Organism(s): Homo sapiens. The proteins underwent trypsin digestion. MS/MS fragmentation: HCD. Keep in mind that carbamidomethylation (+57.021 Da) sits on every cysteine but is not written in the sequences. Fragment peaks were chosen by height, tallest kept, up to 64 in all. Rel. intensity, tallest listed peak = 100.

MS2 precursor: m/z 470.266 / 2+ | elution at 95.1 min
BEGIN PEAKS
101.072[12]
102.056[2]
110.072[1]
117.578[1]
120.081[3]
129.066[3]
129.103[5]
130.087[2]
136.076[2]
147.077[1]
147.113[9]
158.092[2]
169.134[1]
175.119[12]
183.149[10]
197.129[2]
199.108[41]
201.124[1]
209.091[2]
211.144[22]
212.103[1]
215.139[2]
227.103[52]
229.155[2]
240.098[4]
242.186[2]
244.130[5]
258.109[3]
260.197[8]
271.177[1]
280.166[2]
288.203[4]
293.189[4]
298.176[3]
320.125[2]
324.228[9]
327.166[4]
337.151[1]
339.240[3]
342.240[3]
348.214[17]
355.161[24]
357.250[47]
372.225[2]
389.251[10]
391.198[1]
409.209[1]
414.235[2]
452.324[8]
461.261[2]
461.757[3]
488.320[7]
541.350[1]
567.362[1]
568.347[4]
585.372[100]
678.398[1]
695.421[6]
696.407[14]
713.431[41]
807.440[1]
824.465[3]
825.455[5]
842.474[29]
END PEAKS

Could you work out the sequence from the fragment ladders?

The precursor is at m/z 470.266, its charge is 2+, and its neutral mass is 938.517 Da.

Series: y; read from: C-terminus; start: water plus a proton (19.018):
y1 175.119: +156.101 = R
y2 288.203: +113.084 = L/I
y3 389.251: +101.048 = T
y4 488.320: +99.069 = V
y5 585.372: +97.052 = P
y6 713.431: +128.059 = Q
y7 842.474: +129.043 = E
Going from the last y ion to the whole peptide (MH+): 97.05 = P

b series, read from the N-terminus, beginning at a proton (1.007):
b2 227.103: +226.096 = tentatively E + P, order unknown
b3 355.161: +128.058 = Q

The peptide in the match is PEQPVTLR, at 938.519 Da by calculation. These steps cannot tell L from I.

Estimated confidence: 0.99
Fragment assignments: 101.072 [immonium Q], 102.056 [immonium E], 158.092 [y1-NH3], 169.134 [PV-CO internal], 175.119 [y1], 197.129 [PV internal], 199.108 [a2], 201.124 [VT internal], 209.091 [b2-H2O], 215.139 [TL internal], 227.103 [b2], 240.098 [EQ-H2O internal], 258.109 [EQ internal], 271.177 [y2-NH3], 280.166 [PVT-H2O internal], 288.203 [y2], 293.189 [y5^2+], 298.176 [PVT internal], 327.166 [a3], 337.151 [b3-H2O], 348.214 [y6-H2O^2+], 355.161 [b3], 372.225 [y3-NH3], 389.251 [y3], 461.261 [parent-H2O^2+], 461.757 [parent-NH3^2+], 488.320 [y4], 567.362 [y5-H2O], 568.347 [y5-NH3], 585.372 [y5], 695.421 [y6-H2O], 696.407 [y6-NH3], 713.431 [y6], 824.465 [y7-H2O], 825.455 [y7-NH3], 842.474 [y7]